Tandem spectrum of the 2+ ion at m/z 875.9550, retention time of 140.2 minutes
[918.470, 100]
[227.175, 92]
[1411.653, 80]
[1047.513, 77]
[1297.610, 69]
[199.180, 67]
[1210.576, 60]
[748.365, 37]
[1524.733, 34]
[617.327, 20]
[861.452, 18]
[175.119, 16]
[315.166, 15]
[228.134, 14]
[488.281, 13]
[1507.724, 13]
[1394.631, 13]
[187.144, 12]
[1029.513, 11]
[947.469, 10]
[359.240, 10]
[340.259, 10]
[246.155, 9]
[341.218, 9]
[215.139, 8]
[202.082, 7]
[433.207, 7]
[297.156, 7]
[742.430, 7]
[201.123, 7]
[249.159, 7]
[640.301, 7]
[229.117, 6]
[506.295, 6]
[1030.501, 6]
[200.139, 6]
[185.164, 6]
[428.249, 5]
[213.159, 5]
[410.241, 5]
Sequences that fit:
1) LLLNSYEGLMEEIAR, firm, 99%
Mods: none
Calculated mass: 1749.8971 Da
Matched intensity: 87%
From protein: Transcriptional regulator (LysR family) (lysR1, O66882)
Organism: Aquifex aeolicus
Residues the ladder does not order: none
Annotated peaks: 918.470 is y8+; 227.175 is b2+; 1411.653 is y12+; 1047.513 is y9+; 1297.610 is y11+; 199.180 is a2+; 1210.576 is y10+; 748.365 is y6+; 1524.733 is y13+; 617.327 is y5+; 861.452 is y7+; 175.119 is y1+; 315.166 is int. LNS; 228.134 is int. LN; 488.281 is y4+; 1394.631 is y12-NH3+; 359.240 is y3+; 340.259 is b3+; 246.155 is y2+; 341.218 is int. LLN; 202.082 is int. NS; 297.156 is int. LNS-H2O; 640.301 is y11-H2O++; 200.139 is int. LN-CO; 428.249 is int. LLNS

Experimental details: In terms of species, the sample is from Aquifex aeolicus. The sample: strain: VF5; material: cells; medium: SME mineral medium with thiosulfate under H2/CO2; time: late exponential phase; extract: total protein extract (5% SDS), S-Trap digestion. The enzyme used for digestion was trypsin. The instrument was Q Exactive, and the fragmentation method was HCD.